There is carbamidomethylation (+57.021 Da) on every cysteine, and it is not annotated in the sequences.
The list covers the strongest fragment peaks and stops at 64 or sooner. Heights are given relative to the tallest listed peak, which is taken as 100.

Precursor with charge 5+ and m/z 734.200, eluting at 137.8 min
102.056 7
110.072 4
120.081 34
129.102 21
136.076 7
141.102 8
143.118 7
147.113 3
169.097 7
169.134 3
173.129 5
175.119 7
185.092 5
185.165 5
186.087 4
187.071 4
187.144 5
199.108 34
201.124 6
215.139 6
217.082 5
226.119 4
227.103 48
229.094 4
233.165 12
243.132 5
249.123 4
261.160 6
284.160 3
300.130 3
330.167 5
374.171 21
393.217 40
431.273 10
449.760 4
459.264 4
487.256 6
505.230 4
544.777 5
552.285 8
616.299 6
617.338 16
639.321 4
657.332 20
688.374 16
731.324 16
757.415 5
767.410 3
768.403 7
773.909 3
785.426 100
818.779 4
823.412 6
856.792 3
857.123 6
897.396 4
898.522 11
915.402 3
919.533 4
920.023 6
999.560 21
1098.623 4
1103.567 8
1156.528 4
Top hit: PEFLEDPSVLTKDKLKSELVANNVTLPAGEQRK picked at isotope +1 (low); or PEFLEDPSVLTKDKLKSELVANN[Deamidated]VTLPAGEQRK (very low); or PEFLEDPSVLTKDKLKSELVAN[Deamidated]NVTLPAGEQRK (very low)
Species: Homo sapiens
Peak assignments for the first candidate:
- imm. E, 102.056
- imm. F, 120.081
- y1-H2O, 129.102
- internal PA-CO, 141.102
- y1, 147.113
- internal PA, 169.097
- internal VT-CO, 173.129
- internal PS, 185.092
- internal AN, 186.087
- internal GE, 187.071
- internal LT-CO, 187.144
- a2, 199.108
- internal VT, 201.124
- internal LT, 215.139
- internal SE, 217.082
- internal PAG, 226.119
- b2, 227.103
- internal NN, 229.094
- internal FL-CO, 233.165
- internal LE, 243.132
- internal FL, 261.160
- internal PSV, 284.160
- internal ANN, 300.130
- internal SEL, 330.167
- b3, 374.171
- y7++, 393.217
- y3, 431.273
- y8++, 449.760
- a4, 459.264
- b4, 487.256
- internal FLED, 505.230
- b5, 616.299
- y5, 617.338
- internal PAGEQR, 639.321
- y6, 688.374
- b6, 731.324
- y7-H2O, 767.410
- y7-NH3, 768.403
- y7, 785.426
- b22+++, 818.779
- b23+++, 856.792
- b23+++ isotope, 857.123
- b8-H2O, 897.396
- b8, 915.402
- y9, 999.560
- y10, 1098.623

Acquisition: The sample under study is from Homo sapiens. Sample details: material: peripheral blood mononuclear cells; treatment: inflammatory stimulation plus dexamethasone; extract: nuclear proteins; method: Q Exactive LC-MS/MS. Digestion: trypsin. These are HCD spectra.